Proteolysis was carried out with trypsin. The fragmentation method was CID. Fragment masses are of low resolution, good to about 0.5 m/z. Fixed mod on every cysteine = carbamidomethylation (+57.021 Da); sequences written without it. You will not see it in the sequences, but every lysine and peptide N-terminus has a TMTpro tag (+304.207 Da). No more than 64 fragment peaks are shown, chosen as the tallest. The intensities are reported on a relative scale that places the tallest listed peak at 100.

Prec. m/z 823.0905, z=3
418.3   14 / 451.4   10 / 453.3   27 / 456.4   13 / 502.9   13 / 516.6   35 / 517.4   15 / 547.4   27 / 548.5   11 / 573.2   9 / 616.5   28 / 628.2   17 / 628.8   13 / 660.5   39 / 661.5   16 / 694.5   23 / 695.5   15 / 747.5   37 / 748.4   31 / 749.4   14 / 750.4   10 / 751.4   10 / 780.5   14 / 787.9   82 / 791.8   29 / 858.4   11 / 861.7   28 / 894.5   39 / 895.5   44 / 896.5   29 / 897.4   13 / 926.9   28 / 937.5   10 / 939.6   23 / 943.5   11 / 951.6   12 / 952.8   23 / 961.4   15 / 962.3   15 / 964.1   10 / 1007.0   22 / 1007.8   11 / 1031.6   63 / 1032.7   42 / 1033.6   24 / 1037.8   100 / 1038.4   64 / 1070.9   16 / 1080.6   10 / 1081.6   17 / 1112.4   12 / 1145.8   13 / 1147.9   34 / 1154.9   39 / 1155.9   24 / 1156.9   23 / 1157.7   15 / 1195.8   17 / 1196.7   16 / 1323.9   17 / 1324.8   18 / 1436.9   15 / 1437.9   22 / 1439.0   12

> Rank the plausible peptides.
LEIYQEDQIHFMCPLAR - firm, 99%

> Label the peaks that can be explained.
- 418.3: b1
- 456.4: y4
- 516.6: y8++
- 547.4: b2
- 548.5: b2 isotope
- 573.2: y9++
- 616.5: y5
- 660.5: b3
- 661.5: b3 isotope
- 694.5: y11++
- 747.5: y6
- 894.5: y7
- 895.5: y14-H2O++
- 951.6: b5
- 1031.6: y8
- 1032.7: y8 isotope
- 1080.6: b6
- 1195.8: b7
- 1323.9: b8
- 1324.8: b8 isotope
- 1436.9: b9

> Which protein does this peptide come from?
Testis-expressed protein 264 (TEX264, Q9Y6I9), residues 170 to 186.

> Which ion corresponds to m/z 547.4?
What appears at m/z 547.4 is b2, namely the first 2 residues (LE), charge 1+.

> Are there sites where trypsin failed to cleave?
Count: 0.

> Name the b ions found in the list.
b1, b2, b3, b5, b6, b7, b8 and b9.